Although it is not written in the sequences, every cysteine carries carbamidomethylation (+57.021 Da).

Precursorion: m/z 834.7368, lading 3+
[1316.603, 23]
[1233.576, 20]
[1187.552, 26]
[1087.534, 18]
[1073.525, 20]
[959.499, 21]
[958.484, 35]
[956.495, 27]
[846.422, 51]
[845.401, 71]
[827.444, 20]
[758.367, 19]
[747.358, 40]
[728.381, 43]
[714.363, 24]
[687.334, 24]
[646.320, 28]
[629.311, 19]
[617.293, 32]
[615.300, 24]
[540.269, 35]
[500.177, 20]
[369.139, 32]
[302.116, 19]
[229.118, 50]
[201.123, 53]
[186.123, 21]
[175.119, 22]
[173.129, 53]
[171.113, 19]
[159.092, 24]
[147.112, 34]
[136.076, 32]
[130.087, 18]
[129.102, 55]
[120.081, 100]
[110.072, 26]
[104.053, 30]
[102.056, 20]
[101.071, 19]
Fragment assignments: [(147.11, "y1"), (540.27, "y4"), (687.33, "y5"), (758.37, "y6"), (845.40, "y7"), (958.48, "y8"), (1073.53, "y9"), (1187.55, "y10"), (1316.60, "y11"), (201.12, "b2"), (629.31, "b6"), (728.38, "b7"), (827.44, "b8"), (956.50, "b9"), (1087.53, "b10"), (129.10, "y1-H2O"), (130.09, "y1-NH3"), (173.13, "a2"), (229.12, "internal-EV"), (102.06, "immonium E"), (104.05, "immonium M"), (120.08, "immonium F"), (136.08, "immonium Y")]
Candidate sequences: {"ISAEVEVVEMVENDISAFTYEK": "99%"}
Elemental formula: C110H172N24O40S; Theoretical neutral mass: 2501.1883 Da; Bond coverage: 15 of 21; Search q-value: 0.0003

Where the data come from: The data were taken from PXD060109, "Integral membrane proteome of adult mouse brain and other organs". The specimen is from Mus musculus. Recorded for this sample: genotype: wild type; material: heart; extract: integral membrane fraction (carbonate-extracted); time: adult. Digested with trypsin.